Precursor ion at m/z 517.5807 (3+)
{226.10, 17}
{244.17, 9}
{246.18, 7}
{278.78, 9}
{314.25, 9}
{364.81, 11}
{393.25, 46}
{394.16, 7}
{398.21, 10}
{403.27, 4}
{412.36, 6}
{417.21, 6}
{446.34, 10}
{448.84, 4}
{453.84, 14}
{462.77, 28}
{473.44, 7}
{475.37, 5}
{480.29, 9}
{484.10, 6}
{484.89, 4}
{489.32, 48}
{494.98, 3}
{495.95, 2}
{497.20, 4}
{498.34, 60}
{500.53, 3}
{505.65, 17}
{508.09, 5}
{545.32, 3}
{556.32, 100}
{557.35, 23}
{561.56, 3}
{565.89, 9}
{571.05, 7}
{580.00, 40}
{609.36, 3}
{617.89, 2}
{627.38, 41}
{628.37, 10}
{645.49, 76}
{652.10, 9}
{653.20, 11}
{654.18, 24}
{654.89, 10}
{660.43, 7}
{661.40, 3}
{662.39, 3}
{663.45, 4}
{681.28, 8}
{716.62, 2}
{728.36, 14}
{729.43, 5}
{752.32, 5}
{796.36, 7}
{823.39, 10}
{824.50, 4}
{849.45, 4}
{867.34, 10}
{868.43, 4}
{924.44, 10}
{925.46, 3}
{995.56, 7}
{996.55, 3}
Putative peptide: DKPGFDYTAYFAR (high, 99%)
Mods: none
Monoisotopic mass: 1549.7201 Da
Precursor error: +0.1 ppm
Share of listed intensity explained: 81%
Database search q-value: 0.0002
From protein: (R)-2-hydroxy-4-methylpentanoate CoA-transferase (hadA, Q5U921)
Species: Clostridioides difficile
Observed mass: 1549.720 Da
Order taken from the database: D1-K2, P3-G4, A12-R13
Explained peaks:
b2-H2O 226.10
b2 244.17
y2 246.18
y4++ 278.78
y5++ 314.25
y6++ 364.81
y3 393.25
y3 13C 394.16
b4 398.21
b7++ 412.36
y7++ 446.34
b8-H2O++ 453.84
b8++ 462.77
b9-H2O++ 489.32
b9++ 498.34
b5 545.32
y4 556.32
y4 13C 557.35
b10++ 580.00
y5-H2O 609.36
y5 627.38
y5 13C 628.37
y11-H2O++ 645.49
b11++ 653.20
y11++ 654.18
b6 660.43
b6 13C 661.40
y6 728.36
y6 13C 729.43
b7 823.39
b7 13C 824.50
b8 924.44
b8 13C 925.46
b9 995.56
b9 13C 996.55

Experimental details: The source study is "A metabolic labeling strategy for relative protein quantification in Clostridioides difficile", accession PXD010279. Sample: Clostridioides difficile 630. The sample: strain: 630Δerm; material: cells; extract: cytosolic protein fraction; medium: brain heart infusion (BHI) complex medium; time: late exponential phase; internal standard: 15N-labelled cells grown on 15N-CDCM. Proteolysis: trypsin. For these measurements the instrument was LTQ Orbitrap Velos and fragmentation was done by CID. Low-resolution MS/MS; allow 0.5 m/z on fragment masses.